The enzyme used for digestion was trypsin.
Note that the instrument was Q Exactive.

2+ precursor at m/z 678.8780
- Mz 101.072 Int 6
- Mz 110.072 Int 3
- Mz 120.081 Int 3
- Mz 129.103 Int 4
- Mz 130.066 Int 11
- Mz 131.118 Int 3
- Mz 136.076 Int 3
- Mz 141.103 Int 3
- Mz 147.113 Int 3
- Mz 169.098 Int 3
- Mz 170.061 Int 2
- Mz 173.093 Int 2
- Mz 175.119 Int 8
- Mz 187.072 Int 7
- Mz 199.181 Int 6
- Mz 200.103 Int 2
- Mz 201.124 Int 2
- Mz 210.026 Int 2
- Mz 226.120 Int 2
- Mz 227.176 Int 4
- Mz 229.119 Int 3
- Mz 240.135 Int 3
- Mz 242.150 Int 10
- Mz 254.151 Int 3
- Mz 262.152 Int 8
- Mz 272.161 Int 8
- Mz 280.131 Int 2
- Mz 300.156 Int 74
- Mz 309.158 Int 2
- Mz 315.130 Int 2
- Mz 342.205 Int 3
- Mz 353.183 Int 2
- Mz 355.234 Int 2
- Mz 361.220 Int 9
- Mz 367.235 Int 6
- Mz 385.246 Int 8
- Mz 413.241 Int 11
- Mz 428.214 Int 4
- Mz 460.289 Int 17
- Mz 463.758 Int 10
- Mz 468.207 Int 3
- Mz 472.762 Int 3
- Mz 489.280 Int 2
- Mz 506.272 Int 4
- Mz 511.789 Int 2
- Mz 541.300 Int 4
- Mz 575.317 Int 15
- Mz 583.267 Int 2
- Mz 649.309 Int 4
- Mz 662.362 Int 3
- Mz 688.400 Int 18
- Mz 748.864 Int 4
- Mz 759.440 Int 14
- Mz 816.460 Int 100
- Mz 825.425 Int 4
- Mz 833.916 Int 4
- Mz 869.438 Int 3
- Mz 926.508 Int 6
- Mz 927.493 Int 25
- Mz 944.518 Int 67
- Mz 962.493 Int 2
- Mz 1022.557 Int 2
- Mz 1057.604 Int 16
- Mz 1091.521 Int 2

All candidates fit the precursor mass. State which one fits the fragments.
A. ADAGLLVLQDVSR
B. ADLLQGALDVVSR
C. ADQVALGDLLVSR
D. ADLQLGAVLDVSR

Candidate B, ADLLQGALDVVSR. Count the b and y ions that match: 8 for A, 15 for B, 6 for C and 11 for D.

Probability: 99%
Ion assignments:
101.072 → Q immonium
175.119 → y(1)
187.072 → b(2)
199.181 → internal LL-CO
201.124 → internal DL-CO
227.176 → internal LL
229.119 → internal DL
242.150 → internal LQ
262.152 → y(2)
272.161 → a(3)
300.156 → b(3)
342.205 → internal DLL
355.234 → internal LLQ
361.220 → y(3)
385.246 → a(4)
413.241 → b(4)
460.289 → y(4)
463.758 → y(9)-H2O^2
472.762 → y(9)^2
541.300 → b(5)
575.317 → y(5)
688.400 → y(6)
759.440 → y(7)
816.460 → y(8)
926.508 → y(9)-H2O
927.493 → y(9)-NH3
944.518 → y(9)
1057.604 → y(10)
Looks chimeric with: EAPAAVYELEHYGVPFSR (3+, m/z 679.00): y(4) 506.272, y(6) 662.362, y(7) 825.425, y(8) 962.493